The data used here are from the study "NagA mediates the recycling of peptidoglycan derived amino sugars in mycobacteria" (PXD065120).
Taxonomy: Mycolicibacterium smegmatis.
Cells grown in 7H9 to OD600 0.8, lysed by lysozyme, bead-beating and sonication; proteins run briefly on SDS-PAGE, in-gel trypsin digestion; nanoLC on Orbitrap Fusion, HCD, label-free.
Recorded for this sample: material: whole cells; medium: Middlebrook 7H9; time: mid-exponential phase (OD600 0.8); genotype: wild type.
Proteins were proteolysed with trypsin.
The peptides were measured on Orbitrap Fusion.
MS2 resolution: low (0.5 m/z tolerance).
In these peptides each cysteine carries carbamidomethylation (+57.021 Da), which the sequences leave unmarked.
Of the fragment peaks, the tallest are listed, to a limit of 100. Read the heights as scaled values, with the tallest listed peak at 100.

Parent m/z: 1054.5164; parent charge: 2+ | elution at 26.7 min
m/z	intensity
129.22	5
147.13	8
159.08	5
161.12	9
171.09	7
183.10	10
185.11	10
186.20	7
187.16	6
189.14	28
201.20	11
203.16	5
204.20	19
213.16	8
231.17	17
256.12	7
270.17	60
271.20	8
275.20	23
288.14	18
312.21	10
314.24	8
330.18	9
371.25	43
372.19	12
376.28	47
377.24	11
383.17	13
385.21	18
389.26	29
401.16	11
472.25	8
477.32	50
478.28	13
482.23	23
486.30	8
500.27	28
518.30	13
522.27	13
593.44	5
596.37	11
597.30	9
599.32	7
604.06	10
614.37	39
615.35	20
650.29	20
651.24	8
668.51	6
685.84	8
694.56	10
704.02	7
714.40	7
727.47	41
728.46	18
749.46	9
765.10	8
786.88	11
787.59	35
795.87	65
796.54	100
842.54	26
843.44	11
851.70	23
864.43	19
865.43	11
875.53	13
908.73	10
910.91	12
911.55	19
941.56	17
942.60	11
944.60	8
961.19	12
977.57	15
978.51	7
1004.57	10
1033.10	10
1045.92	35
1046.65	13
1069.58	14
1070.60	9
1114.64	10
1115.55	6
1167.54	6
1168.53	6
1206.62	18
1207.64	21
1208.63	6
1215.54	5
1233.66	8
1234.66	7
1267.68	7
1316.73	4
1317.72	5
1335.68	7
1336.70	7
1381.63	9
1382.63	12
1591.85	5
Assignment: TSVTEPSAEHQVDIHTTAGK [99%]
Chemical formula: C88H142N26O34
Matched intensity: 54%
Backbone bonds with an ion: 18 of 19
Protein's organism: Mycolicibacterium smegmatis
Explained peaks: y1-H2O = 129.22, y1 = 147.13, a2 = 161.12, b2-H2O = 171.09, b2 = 189.14, y2 = 204.20, b3-H2O = 270.17, y3 = 275.20, b3 = 288.14, b4-H2O = 371.25, b4-H2O M+1 = 372.19, y4 = 376.28, y4 M+1 = 377.24, b4 = 389.26, y5 = 477.32, y5 M+1 = 478.28, b5-H2O = 500.27, b5 = 518.30, y6-H2O = 596.37, y11++ = 604.06, y6 = 614.37, b6 = 615.35, y12++ = 668.51, y13++ = 704.02, y7 = 727.47, y7 M+1 = 728.46, y15++ = 795.87, y8 = 842.54, y8 M+1 = 843.44, y17++ = 910.91, y9 = 941.56, y9 M+1 = 942.60, prec-H2O++ = 1045.92, y10 = 1069.58, y10 M+1 = 1070.60, b11 = 1167.54, b11 M+1 = 1168.53, y11 = 1206.62, y12-H2O = 1317.72, y12 = 1335.68, y12 M+1 = 1336.70, b13 = 1381.63